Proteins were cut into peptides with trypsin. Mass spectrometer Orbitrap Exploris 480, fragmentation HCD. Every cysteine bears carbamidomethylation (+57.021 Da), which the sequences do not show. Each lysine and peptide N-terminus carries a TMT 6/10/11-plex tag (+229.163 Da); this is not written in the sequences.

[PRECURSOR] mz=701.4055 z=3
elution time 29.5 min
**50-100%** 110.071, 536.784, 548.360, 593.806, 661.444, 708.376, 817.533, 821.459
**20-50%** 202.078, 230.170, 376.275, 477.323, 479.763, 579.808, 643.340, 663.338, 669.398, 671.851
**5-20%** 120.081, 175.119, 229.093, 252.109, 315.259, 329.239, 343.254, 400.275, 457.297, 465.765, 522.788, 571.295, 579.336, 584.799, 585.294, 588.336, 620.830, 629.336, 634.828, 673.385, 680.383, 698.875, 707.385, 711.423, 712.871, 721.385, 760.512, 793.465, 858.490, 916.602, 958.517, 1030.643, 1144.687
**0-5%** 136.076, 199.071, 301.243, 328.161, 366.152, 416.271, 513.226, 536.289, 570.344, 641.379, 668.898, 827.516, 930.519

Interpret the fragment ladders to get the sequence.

For precursor m/z 701.4055 and charge 3+: neutral mass 2101.195 Da.

y ions read from the C-terminal end; the starting point is water plus a proton (19.018):
y1 376.275: +357.257 = K(+229.16)
y2 477.323: +101.048 = T
y3 548.360: +71.037 = A
y4 661.444: +113.084 = L/I
y5 760.512: +99.068 = V
y6 817.533: +57.021 = G
y7 916.602: +99.069 = V
y8 1030.643: +114.041 = N
y9 1144.687: +114.044 = N
Whole peptide (MH+) minus the last y ion: 957.51 = a stretch of undetermined residues

With a proton (1.007) as the starting point, the b ladder from the N-terminus reads:
b1 329.239: +328.232 = V with the terminal +229.16
b2 416.271: +87.032 = S
b3 579.336: +163.065 = Y
b4 708.376: +129.040 = E
b5 821.459: +113.083 = L/I
b6 958.517: +137.058 = H

The matched peptide reads VSYEIHNNVGVIATK and has a calculated mass of 2101.194 Da. These steps cannot tell L from I.

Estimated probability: 0.99
Peak annotations: imm. H 110.071, imm. Y 136.076, int. NN 229.093, tag ion 230.170, int. HN 252.109, a1 301.243, int. NNV 328.161, b1 329.239, int. HNN 366.152, y1 376.275, b2 416.271, y2 477.323, b6²⁺ 479.763, b7²⁺ 536.784, y3 548.360, b3 579.336, b8-H2O²⁺ 584.799, b8-NH3²⁺ 585.294, b8²⁺ 593.806, b9-NH3²⁺ 634.828, y10²⁺ 641.379, b9²⁺ 643.340, y4 661.444, b10-NH3²⁺ 663.338, b10²⁺ 671.851, a4 680.383, b4 708.376, b11-NH3²⁺ 712.871, b11²⁺ 721.385, y5 760.512, a5 793.465, y6 817.533, b5 821.459, y7 916.602, a6 930.519, b6 958.517, y8 1030.643, y9 1144.687